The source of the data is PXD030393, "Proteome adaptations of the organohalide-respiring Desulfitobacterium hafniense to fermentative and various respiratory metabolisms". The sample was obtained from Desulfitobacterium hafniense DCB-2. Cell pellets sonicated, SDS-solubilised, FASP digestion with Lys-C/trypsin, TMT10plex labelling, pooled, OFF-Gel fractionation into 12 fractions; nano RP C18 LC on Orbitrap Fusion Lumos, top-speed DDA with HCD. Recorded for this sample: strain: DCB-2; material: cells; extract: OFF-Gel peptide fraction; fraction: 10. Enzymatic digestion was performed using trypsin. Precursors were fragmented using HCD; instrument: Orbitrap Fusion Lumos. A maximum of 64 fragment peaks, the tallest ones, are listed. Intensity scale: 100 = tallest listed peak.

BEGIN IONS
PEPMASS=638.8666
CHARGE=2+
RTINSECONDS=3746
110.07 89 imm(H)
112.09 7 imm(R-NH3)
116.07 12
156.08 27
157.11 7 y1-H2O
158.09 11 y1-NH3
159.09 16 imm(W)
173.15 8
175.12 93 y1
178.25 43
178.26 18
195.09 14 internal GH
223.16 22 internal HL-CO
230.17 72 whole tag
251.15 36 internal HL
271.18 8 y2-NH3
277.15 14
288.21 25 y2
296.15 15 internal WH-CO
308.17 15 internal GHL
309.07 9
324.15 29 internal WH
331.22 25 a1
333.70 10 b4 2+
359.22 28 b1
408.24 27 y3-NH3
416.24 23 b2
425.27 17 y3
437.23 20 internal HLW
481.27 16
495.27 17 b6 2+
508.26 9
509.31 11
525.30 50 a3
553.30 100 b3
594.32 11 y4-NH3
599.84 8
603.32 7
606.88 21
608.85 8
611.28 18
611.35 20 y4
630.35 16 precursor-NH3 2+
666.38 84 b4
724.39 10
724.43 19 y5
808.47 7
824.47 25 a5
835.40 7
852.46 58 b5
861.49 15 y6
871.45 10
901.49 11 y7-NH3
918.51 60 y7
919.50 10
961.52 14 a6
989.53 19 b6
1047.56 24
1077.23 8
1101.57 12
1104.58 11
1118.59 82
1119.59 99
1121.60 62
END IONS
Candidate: [TMT6plex]-EGHLWHLR
Confidence: 0.99
Chemical formula: C56[13C]4H90N17[15N]O13; Calculated monoisotopic mass: 1275.7039 Da; Mass error: +11.5 ppm; Explained intensity: 66%